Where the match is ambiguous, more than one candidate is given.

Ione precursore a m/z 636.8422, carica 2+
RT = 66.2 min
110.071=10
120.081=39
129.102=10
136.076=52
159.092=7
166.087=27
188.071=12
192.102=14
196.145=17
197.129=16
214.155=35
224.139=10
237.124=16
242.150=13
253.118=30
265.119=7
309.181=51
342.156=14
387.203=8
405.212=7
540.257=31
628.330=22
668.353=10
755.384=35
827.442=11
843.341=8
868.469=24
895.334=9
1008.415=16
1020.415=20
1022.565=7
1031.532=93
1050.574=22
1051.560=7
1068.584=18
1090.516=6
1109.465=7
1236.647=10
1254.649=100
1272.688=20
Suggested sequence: QIYLSKPTHW
Conf.: 0.99
Modifications: none
Backbone bonds with an ion: 7 of 9
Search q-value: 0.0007
Species: Homo sapiens
Order not shown by the fragments: Q1-I2, P7-T8
Interpreted peaks:
110.07  Imm-H
136.08  Imm-Y
159.09  Imm-W
214.16  a2
224.14  b2-H2O
242.15  b2
342.16  y2
387.20  b3-H2O
405.21  b3
540.26  y4
628.33  parent-NH3++
668.35  y5
755.38  y6
868.47  y7
1031.53  y8
1050.57  b9-H2O
1051.56  b9-NH3
1068.58  b9

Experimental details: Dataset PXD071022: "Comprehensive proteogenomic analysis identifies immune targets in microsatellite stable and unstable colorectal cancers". The sample was prepared from Homo sapiens. Recorded for this sample: material: primary tumor tissue (large intestine); clinical group: colorectal adenocarcinoma; extract: HLA class I peptides (W6/32 immunoprecipitation). The peptides were measured without protease digestion. The mass spectrometer used for acquisition was Orbitrap Ascend.